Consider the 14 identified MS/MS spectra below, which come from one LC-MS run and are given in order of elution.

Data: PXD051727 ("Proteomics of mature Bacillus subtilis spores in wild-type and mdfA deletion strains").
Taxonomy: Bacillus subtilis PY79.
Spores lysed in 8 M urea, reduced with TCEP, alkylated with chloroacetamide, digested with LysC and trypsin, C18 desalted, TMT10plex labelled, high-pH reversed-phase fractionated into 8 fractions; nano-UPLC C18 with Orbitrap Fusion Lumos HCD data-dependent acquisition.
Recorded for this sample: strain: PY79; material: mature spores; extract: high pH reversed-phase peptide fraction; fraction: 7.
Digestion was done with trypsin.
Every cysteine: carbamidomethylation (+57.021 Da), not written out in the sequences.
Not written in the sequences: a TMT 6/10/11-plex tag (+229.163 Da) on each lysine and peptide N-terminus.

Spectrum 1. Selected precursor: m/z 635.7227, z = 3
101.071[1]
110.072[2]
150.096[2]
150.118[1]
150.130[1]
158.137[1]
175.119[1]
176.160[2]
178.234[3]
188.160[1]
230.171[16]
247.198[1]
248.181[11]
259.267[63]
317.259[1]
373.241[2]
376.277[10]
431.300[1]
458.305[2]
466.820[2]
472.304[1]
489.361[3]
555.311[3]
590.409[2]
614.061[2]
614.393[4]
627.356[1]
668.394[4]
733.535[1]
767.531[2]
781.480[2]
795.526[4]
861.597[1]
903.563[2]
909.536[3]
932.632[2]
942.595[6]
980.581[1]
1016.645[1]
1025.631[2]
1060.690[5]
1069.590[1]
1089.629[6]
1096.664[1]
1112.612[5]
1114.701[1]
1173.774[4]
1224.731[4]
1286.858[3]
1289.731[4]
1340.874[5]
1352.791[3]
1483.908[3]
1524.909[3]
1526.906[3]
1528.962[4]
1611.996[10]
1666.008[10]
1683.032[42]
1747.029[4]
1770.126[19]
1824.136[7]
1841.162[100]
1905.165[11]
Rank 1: M[Oxidation]NQLIQAQKK
Confidence: probable, 90%
Precursor mass error: -1.2 ppm; Backbone bonds with an ion: 8 of 9; From protein: Central glycolytic genes regulator (cggR, O32253)
Assigned peaks: 376.28 y(1); 733.54 y(2); 861.60 y(3); 431.30 y(3)++; 932.63 y(4); 466.82 y(4)++; 1060.69 y(5); 1173.77 y(6); 1286.86 y(7); 1528.96 y(9); 458.31 y(4)-NH3++; 555.31 b(3)-CH4SO; 668.39 b(4)-CH4SO; 781.48 b(5)-CH4SO; 909.54 b(6)-CH4SO; 980.58 b(7)-CH4SO; 614.39 parent-CH4SO+++; 1905.17 parent; 101.07 imm Q; 230.17 tag ion

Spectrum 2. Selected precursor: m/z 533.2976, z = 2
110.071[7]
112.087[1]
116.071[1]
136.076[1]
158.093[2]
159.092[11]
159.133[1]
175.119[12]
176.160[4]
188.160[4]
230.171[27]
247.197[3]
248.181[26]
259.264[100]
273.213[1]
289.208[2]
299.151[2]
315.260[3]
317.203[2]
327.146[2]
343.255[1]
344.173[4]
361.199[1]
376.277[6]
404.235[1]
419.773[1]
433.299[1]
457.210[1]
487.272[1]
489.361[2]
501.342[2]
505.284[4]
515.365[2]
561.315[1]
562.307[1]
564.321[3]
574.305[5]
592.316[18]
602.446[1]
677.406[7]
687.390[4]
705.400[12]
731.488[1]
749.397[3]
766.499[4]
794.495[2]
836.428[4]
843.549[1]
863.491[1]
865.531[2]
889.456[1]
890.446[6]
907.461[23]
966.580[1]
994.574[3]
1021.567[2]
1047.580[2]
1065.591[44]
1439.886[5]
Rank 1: SSTSLWR
Confidence: secure, 99%
Precursor mass error: -1.0 ppm; Backbone bonds with an ion: 6 of 6; From protein: Uncharacterized membrane protein YjbE (yjbE, O31603)
Assigned peaks: 175.12 y(1); 361.20 y(2); 561.32 y(4); 749.40 y(6); 317.20 b(1); 404.24 b(2); 505.28 b(3); 592.32 b(4); 705.40 b(5); 158.09 y(1)-NH3; 344.17 y(2)-NH3; 487.27 b(3)-H2O; 574.31 b(4)-H2O; 687.39 b(5)-H2O; 289.21 a(1); 564.32 a(4); 677.41 a(5); 1065.59 parent; 112.09 imm R-NH3; 159.09 imm W; 230.17 tag ion

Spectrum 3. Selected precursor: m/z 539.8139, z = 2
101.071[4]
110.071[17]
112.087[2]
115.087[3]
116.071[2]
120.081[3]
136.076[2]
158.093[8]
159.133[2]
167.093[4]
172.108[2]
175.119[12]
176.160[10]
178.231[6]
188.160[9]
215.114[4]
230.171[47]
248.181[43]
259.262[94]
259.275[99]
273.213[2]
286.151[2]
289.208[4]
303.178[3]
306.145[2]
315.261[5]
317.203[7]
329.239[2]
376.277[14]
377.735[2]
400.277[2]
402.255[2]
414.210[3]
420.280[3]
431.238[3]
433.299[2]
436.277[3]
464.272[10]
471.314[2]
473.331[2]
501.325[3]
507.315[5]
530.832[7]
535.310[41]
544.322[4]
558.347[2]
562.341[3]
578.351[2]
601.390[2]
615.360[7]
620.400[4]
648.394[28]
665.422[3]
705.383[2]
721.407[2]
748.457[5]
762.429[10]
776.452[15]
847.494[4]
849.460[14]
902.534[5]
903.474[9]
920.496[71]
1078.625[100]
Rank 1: SFAIQAGR
Confidence: secure, 99%
Precursor mass error: -0.1 ppm; Backbone bonds with an ion: 7 of 7; From protein: Ribonuclease Y (rny, O31774)
Assigned peaks: 175.12 y(1); 303.18 y(3); 431.24 y(4); 544.32 y(5); 615.36 y(6); 762.43 y(7); 317.20 b(1); 464.27 b(2); 535.31 b(3); 648.39 b(4); 776.45 b(5); 847.49 b(6); 158.09 y(1)-NH3; 215.11 y(2)-NH3; 286.15 y(3)-NH3; 414.21 y(4)-NH3; 289.21 a(1); 436.28 a(2); 507.32 a(3); 620.40 a(4); 748.46 a(5); 1078.63 parent; 101.07 imm Q; 112.09 imm R-NH3; 120.08 imm F; 230.17 tag ion

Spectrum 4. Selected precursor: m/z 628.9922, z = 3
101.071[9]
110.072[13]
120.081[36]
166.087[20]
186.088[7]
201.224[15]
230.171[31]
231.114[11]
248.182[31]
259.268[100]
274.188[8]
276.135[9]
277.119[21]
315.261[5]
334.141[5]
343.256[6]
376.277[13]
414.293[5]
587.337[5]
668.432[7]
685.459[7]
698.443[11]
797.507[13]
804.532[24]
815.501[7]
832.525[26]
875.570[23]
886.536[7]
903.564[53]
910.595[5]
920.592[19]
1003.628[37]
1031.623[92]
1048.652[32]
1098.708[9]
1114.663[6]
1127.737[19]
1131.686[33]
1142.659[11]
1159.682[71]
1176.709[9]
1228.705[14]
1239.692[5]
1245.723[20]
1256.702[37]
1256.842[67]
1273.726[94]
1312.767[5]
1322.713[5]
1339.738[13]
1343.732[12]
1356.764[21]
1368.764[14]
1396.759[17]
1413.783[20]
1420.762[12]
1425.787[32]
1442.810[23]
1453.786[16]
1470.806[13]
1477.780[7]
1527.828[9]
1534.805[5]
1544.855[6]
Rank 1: RLVSFAQQNM[Oxidation]GGGQF
Confidence: secure, 99%
Precursor mass error: +1.7 ppm; Backbone bonds with an ion: 10 of 14; From protein: Small, acid-soluble spore protein A (sspA, P04831)
Assigned peaks: 166.09 y(1); 685.46 b(4); 832.53 b(5); 903.56 b(6); 1031.62 b(7); 1159.68 b(8); 1273.73 b(9); 1420.76 b(10); 1477.78 b(11); 1534.81 b(12); 276.14 y(2)-H2O; 277.12 y(2)-NH3; 334.14 y(3)-NH3; 668.43 b(4)-NH3; 815.50 b(5)-NH3; 886.54 b(6)-NH3; 1142.66 b(8)-NH3; 1256.70 b(9)-NH3; 1356.76 b(10)-CH4SO; 1413.78 b(11)-CH4SO; 1470.81 b(12)-CH4SO; 1527.83 b(13)-CH4SO; 804.53 a(5); 875.57 a(6); 1003.63 a(7); 1131.69 a(8); 1245.72 a(9); 101.07 imm Q; 120.08 imm F; 230.17 tag ion

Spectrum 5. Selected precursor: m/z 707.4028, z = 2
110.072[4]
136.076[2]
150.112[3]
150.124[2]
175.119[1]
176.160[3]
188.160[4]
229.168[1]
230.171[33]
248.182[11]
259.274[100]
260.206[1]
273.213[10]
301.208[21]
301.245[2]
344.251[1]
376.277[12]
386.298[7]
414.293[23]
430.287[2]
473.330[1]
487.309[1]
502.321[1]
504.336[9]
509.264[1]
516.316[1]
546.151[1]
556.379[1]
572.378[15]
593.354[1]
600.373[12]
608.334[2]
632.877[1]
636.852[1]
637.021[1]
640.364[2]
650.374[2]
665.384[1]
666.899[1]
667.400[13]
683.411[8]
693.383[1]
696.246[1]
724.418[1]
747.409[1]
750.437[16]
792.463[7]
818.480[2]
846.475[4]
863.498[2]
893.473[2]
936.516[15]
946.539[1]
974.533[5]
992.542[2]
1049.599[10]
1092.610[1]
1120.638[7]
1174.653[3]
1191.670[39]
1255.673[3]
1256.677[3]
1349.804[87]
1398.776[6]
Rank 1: ALWM[Oxidation]YQK
Confidence: secure, 99%
Precursor mass error: +1.3 ppm; Backbone bonds with an ion: 6 of 6; From protein: Acetoin:2,6-dichlorophenolindophenol oxidoreductase subunit alpha (acoA, O31404)
Assigned peaks: 376.28 y(1); 504.34 y(2); 667.40 y(3); 301.21 b(1); 414.29 b(2); 600.37 b(3); 747.41 b(4); 487.31 y(2)-NH3; 650.37 y(3)-NH3; 750.44 y(4)-CH4SO; 936.52 y(5)-CH4SO; 1049.60 y(6)-CH4SO; 683.41 b(4)-CH4SO; 846.48 b(5)-CH4SO; 974.53 b(6)-CH4SO; 273.21 a(1); 386.30 a(2); 572.38 a(3); 136.08 imm Y; 230.17 tag ion

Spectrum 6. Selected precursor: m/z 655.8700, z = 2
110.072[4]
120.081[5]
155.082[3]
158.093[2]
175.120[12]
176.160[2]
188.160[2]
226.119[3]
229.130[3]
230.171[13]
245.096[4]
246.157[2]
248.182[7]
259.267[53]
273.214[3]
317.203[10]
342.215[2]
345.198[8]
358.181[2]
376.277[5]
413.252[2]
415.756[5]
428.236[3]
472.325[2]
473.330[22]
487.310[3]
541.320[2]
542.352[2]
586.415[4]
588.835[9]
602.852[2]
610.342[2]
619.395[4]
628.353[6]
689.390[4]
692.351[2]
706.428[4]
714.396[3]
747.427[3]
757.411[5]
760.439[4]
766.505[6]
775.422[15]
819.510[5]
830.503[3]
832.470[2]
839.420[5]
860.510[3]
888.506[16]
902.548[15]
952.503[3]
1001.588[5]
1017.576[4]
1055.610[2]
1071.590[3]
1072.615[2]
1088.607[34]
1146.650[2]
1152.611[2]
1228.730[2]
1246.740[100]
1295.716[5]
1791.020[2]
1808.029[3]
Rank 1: DM[Oxidation]LSFLIAR
Confidence: probable, 95%
Alternative assignments: DM[Oxidation]LSFLLAR (outside chance, 5%)
Precursor mass error: -1.0 ppm; Backbone bonds with an ion: 8 of 8
Assigned peaks (best match): 175.12 y(1); 246.16 y(2); 472.33 y(4); 619.40 y(5); 706.43 y(6); 819.51 y(7); 345.20 b(1); 692.35 b(4); 839.42 b(5); 952.50 b(6); 158.09 y(1)-NH3; 229.13 y(2)-NH3; 342.22 y(3)-NH3; 902.55 y(8)-CH4SO; 428.24 b(2)-CH4SO; 541.32 b(3)-CH4SO; 628.35 b(4)-CH4SO; 775.42 b(5)-CH4SO; 888.51 b(6)-CH4SO; 1001.59 b(7)-CH4SO; 317.20 a(1); 120.08 imm F; 230.17 tag ion

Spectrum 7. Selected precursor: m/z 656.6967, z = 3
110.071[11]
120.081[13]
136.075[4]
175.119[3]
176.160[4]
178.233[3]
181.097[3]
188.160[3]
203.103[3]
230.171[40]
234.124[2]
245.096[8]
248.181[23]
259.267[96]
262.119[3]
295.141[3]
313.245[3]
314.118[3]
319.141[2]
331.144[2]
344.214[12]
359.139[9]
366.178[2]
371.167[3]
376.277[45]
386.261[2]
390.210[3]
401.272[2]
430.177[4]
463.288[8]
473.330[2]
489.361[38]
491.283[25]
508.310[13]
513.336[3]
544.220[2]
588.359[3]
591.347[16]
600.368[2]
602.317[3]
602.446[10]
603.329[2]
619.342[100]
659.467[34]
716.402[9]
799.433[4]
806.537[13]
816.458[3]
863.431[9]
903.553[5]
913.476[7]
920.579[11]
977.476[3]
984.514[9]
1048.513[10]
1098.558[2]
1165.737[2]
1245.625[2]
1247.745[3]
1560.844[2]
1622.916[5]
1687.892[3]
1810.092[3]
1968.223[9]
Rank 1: NFQPM[Oxidation]NANFGLLK
Confidence: secure, 99%
Precursor mass error: -1.1 ppm; Backbone bonds with an ion: 12 of 12; From protein: Methylenetetrahydrofolate--tRNA-(uracil-5-)-methyltransferase TrmFO (trmFO, P39815)
Assigned peaks: 376.28 y(1); 489.36 y(2); 602.45 y(3); 659.47 y(4); 806.54 y(5); 920.58 y(6); 344.21 b(1); 491.28 b(2); 619.34 b(3); 716.40 b(4); 863.43 b(5); 977.48 b(6); 1048.51 b(7); 903.55 y(6)-NH3; 602.32 b(3)-NH3; 799.43 b(5)-CH4SO; 913.48 b(6)-CH4SO; 984.51 b(7)-CH4SO; 1098.56 b(8)-CH4SO; 1245.63 b(9)-CH4SO; 463.29 a(2); 591.35 a(3); 234.12 NF-CO internal; 245.10 PM[Oxidation] internal; 262.12 NF internal; 319.14 NFG internal; 359.14 PM[Oxidation]N internal; 430.18 PM[Oxidation]NA internal; 544.22 PM[Oxidation]NAN internal; 120.08 imm F; 230.17 tag ion

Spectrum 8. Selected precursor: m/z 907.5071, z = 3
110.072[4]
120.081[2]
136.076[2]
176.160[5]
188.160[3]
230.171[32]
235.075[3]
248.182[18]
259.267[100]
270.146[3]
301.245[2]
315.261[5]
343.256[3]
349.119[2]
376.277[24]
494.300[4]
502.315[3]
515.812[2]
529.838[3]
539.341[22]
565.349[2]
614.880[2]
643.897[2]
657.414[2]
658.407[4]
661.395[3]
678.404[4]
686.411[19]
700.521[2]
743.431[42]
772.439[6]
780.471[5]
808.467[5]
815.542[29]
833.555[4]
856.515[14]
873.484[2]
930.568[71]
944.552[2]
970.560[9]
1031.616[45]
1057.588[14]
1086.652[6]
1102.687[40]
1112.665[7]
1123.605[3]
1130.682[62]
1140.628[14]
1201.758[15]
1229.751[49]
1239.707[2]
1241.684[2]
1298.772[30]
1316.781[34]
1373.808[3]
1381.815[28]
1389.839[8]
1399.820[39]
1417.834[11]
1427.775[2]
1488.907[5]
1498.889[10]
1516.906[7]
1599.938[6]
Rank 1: LKDDTVVSTVM[Oxidation]SNLGFYK
Confidence: secure, 99%
Precursor mass error: -2.9 ppm; Backbone bonds with an ion: 17 of 17; From protein: Phosphoglucosamine mutase (glmM, O34824)
Assigned peaks: 376.28 y(1); 539.34 y(2); 686.41 y(3); 743.43 y(4); 856.52 y(5); 970.56 y(6); 1057.59 y(7); 343.26 b(1); 700.52 b(2); 815.54 b(3); 930.57 b(4); 1031.62 b(5); 1130.68 b(6); 1229.75 b(7); 1316.78 b(8); 1417.83 b(9); 1516.91 b(10); 1140.63 y(8)-CH4SO; 1427.78 y(11)-CH4SO; 1112.67 b(6)-H2O; 1298.77 b(8)-H2O; 1399.82 b(9)-H2O; 1498.89 b(10)-H2O; 1599.94 b(11)-CH4SO; 315.26 a(1); 1102.69 a(6); 1201.76 a(7); 1389.84 a(9); 1488.91 a(10); 235.08 M[Oxidation]S internal; 349.12 M[Oxidation]SN internal; 120.08 imm F; 136.08 imm Y; 230.17 tag ion

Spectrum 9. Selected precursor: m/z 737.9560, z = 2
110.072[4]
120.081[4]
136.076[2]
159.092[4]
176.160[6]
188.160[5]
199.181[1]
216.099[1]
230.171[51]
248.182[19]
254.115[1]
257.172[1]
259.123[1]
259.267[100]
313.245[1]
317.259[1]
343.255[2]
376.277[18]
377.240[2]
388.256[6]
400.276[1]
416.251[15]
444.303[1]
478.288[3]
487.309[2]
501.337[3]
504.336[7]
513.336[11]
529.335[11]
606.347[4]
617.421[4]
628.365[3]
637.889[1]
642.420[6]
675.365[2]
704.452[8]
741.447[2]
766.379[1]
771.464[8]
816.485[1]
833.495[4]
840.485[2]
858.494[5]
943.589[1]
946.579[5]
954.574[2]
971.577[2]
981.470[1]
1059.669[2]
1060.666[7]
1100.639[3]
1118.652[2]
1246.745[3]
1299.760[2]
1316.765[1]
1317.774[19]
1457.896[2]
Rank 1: WLLESLQK
Confidence: secure, 99%
Precursor mass error: +0.9 ppm; Backbone bonds with an ion: 7 of 7; From protein: UPF0702 transmembrane protein YrbG (yrbG, O32050)
Assigned peaks: 376.28 y(1); 504.34 y(2); 617.42 y(3); 704.45 y(4); 833.50 y(5); 946.58 y(6); 1059.67 y(7); 416.25 b(1); 529.34 b(2); 642.42 b(3); 771.46 b(4); 858.49 b(5); 971.58 b(6); 487.31 y(2)-NH3; 840.49 b(5)-H2O; 388.26 a(1); 501.34 a(2); 943.59 a(6); 159.09 imm W; 230.17 tag ion

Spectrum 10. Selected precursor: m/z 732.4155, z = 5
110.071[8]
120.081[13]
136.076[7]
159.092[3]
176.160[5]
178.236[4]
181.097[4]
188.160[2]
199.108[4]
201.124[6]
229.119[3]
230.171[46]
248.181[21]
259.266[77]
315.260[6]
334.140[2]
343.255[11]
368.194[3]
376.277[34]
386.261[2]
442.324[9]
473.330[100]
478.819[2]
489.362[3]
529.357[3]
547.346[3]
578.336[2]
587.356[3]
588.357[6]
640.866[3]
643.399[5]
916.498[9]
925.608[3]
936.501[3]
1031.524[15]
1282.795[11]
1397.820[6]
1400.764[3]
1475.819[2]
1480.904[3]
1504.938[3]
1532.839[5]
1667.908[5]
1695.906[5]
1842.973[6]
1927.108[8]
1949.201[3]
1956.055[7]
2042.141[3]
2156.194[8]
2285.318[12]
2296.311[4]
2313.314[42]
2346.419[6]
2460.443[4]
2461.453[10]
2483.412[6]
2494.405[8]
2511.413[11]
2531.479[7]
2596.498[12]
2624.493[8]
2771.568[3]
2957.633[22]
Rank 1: LVSGGTGDDSKGYFIKPTIFADLDPK
Confidence: secure, 99%
Precursor mass error: -1.8 ppm; Backbone bonds with an ion: 19 of 25; From protein: 1-pyrroline-5-carboxylate dehydrogenase 2 (putC, P94391)
Assigned peaks: 376.28 y(1); 473.33 y(2); 588.36 y(3); 343.26 b(1); 442.32 b(2); 529.36 b(3); 643.40 b(5); 916.50 b(8); 1031.52 b(9); 1475.82 b(11); 1532.84 b(12); 1695.91 b(13); 1842.97 b(14); 1956.06 b(15); 2313.31 b(16); 2511.41 b(18); 2624.49 b(19); 2771.57 b(20); 2957.63 b(22); 2494.41 b(18)-NH3; 315.26 a(1); 1667.91 a(13); 2285.32 a(16); 2483.41 a(18); 2596.50 a(19); 181.10 PT-H2O internal; 199.11 PT internal; 201.12 DL-CO internal; 229.12 DL internal; 334.14 FAD internal; 120.08 imm F; 136.08 imm Y; 230.17 tag ion

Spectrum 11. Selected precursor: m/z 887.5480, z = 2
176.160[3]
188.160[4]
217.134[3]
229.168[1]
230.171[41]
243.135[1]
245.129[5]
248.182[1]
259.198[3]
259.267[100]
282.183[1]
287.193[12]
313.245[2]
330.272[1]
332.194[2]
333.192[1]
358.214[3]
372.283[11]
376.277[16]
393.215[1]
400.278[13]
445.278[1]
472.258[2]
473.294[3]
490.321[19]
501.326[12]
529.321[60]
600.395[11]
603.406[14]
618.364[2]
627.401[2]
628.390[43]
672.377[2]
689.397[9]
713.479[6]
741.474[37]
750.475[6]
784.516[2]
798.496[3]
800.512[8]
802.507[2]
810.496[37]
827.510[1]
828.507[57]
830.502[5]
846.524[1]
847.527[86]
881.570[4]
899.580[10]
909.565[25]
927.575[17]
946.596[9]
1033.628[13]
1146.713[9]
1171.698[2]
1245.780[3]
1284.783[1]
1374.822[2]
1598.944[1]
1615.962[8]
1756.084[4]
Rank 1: GLEVLSVPFLNK
Confidence: secure, 99%
Precursor mass error: +0.5 ppm; Backbone bonds with an ion: 11 of 11; From protein: NAD-dependent malic enzyme 3 (malS, O34389)
Assigned peaks: 376.28 y(1); 490.32 y(2); 603.41 y(3); 750.48 y(4); 847.53 y(5); 946.60 y(6); 1033.63 y(7); 1146.71 y(8); 1245.78 y(9); 1374.82 y(10); 287.19 b(1); 400.28 b(2); 529.32 b(3); 628.39 b(4); 741.47 b(5); 828.51 b(6); 927.58 b(7); 1171.70 b(9); 1284.78 b(10); 473.29 y(2)-NH3; 830.50 y(5)-NH3; 810.50 b(6)-H2O; 909.57 b(7)-H2O; 259.20 a(1); 372.28 a(2); 501.33 a(3); 600.40 a(4); 713.48 a(5); 800.51 a(6); 899.58 a(7); 217.13 PF-CO internal; 243.14 LE internal; 245.13 PF internal; 358.21 PFL internal; 472.26 PFLN internal; 230.17 tag ion

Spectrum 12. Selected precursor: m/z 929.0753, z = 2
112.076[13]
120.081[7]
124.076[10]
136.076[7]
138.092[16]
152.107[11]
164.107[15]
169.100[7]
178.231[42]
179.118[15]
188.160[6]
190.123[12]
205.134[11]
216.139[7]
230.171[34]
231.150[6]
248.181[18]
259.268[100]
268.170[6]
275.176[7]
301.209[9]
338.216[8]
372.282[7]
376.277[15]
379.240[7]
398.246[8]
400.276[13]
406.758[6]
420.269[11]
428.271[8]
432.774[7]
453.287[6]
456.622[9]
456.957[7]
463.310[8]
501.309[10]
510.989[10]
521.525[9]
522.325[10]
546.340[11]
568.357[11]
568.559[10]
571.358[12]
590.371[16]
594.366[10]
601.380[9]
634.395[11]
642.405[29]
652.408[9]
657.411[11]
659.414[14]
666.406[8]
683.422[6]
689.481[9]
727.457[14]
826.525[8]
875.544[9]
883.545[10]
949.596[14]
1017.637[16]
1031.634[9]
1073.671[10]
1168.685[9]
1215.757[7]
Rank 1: AVLELAGVADILSK
Confidence: secure, 99%
Precursor mass error: -1.5 ppm; Backbone bonds with an ion: 9 of 13; From protein: Small ribosomal subunit protein uS5 (rpsE, P21467)
Assigned peaks: 376.28 y(1); 463.31 y(2); 689.48 y(4); 875.54 y(6); 1031.63 y(8); 1215.76 y(10); 301.21 b(1); 400.28 b(2); 642.41 b(4); 826.53 b(6); 883.55 b(7); 1168.69 b(10); 372.28 a(2); 230.17 tag ion

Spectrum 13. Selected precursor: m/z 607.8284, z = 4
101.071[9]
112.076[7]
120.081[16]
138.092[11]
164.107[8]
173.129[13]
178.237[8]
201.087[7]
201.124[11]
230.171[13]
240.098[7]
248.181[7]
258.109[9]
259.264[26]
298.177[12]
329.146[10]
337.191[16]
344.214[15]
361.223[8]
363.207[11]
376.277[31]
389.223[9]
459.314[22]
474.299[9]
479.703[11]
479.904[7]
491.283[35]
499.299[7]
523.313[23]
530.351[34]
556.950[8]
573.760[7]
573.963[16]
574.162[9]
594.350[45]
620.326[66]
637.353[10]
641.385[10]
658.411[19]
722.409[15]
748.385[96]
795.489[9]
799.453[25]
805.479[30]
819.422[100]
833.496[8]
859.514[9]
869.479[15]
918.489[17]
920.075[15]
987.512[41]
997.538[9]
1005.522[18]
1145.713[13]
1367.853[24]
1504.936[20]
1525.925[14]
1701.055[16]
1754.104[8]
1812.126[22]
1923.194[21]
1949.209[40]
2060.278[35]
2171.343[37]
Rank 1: NFEQAVSIIAEQFQAM[Oxidation]K
Confidence: secure, 99%
Precursor mass error: -1.2 ppm; Backbone bonds with an ion: 13 of 16; From protein: Probable inactive metalloprotease YmfF (ymfF, O31764)
Assigned peaks: 376.28 y(1); 523.31 y(2); 594.35 y(3); 722.41 y(4); 869.48 y(5); 997.54 y(6); 344.21 b(1); 491.28 b(2); 620.33 b(3); 748.39 b(4); 819.42 b(5); 918.49 b(6); 1005.52 b(7); 459.31 y(2)-CH4SO; 530.35 y(3)-CH4SO; 658.41 y(4)-CH4SO; 805.48 y(5)-CH4SO; 987.51 b(7)-H2O; 173.13 SI-CO internal; 201.09 AE internal; 201.12 SI internal; 240.10 EQ-H2O internal; 258.11 EQ internal; 329.15 EQA internal; 101.07 imm Q; 120.08 imm F; 230.17 tag ion

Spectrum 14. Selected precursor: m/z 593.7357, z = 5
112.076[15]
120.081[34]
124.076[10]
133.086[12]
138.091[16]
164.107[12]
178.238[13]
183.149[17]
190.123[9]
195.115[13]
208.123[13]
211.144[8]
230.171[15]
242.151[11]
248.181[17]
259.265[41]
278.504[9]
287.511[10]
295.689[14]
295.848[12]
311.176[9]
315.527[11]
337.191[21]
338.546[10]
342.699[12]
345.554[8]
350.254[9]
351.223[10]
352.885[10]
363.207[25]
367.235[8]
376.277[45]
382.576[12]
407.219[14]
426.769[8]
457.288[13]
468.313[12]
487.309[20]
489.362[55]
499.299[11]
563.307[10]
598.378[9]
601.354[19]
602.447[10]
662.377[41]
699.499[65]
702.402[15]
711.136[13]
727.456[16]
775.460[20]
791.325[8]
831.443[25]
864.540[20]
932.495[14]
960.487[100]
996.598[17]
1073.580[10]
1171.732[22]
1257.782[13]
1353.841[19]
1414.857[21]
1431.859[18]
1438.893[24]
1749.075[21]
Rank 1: M[Oxidation]VSVIQNVPTNFDTDLFVPIIK
Confidence: probable, 90%
Precursor mass error: -0.9 ppm; Backbone bonds with an ion: 7 of 21; From protein: Alanine--tRNA ligase (alaS, O34526)
Assigned peaks: 376.28 y(1); 489.36 y(2); 602.45 y(3); 699.50 y(4); 350.25 y(4)++; 563.31 b(3); 662.38 b(4); 775.46 b(5); 598.38 b(4)-CH4SO; 120.08 imm F; 230.17 tag ion